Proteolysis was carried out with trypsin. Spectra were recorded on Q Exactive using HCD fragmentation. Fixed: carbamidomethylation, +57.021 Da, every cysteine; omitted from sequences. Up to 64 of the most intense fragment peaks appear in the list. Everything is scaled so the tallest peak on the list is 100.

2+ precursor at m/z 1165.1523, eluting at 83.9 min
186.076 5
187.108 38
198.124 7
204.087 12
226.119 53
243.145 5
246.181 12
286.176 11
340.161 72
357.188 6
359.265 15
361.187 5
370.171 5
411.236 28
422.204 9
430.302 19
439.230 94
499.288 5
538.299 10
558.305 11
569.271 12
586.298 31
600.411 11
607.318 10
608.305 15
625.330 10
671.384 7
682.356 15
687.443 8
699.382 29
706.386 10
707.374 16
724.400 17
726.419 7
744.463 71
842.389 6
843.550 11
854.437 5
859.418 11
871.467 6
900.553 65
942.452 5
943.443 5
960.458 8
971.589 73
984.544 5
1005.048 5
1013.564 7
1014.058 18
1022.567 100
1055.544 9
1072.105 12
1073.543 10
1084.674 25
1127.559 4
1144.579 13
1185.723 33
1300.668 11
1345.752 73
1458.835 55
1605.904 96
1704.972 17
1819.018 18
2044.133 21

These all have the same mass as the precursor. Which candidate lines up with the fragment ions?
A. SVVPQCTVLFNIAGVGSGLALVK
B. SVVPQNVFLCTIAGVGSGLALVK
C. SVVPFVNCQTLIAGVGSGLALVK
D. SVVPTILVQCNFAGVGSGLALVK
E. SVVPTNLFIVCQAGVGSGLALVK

Answer: B
b and y ions with a match: 15 for A, 25 for B, 14 for C, 13 for D and 13 for E.

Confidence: secure
Assigned peaks:
b2	187.108
internal-PQ-CO	198.124
internal-PQ	226.119
y2	246.181
b3	286.176
internal-PQN	340.161
y3	359.265
internal-NVF	361.187
y4	430.302
internal-VPQN	439.230
internal-PQNVF	586.298
y6	600.411
b6-H2O	607.318
b6-NH3	608.305
b6	625.330
y7	687.443
internal-PQNVFL	699.382
b7-H2O	706.386
b7-NH3	707.374
b7	724.400
y8	744.463
b8-NH3	854.437
b8	871.467
y10	900.553
y11	971.589
b9	984.544
y20-H2O^2	1013.564
y20-NH3^2	1014.058
y20^2	1022.567
y21^2	1072.105
y12	1084.674
b10-NH3	1127.559
b10	1144.579
y13	1185.723
y14	1345.752
y15	1458.835
y16	1605.904
y17	1704.972
y18	1819.018
y20	2044.133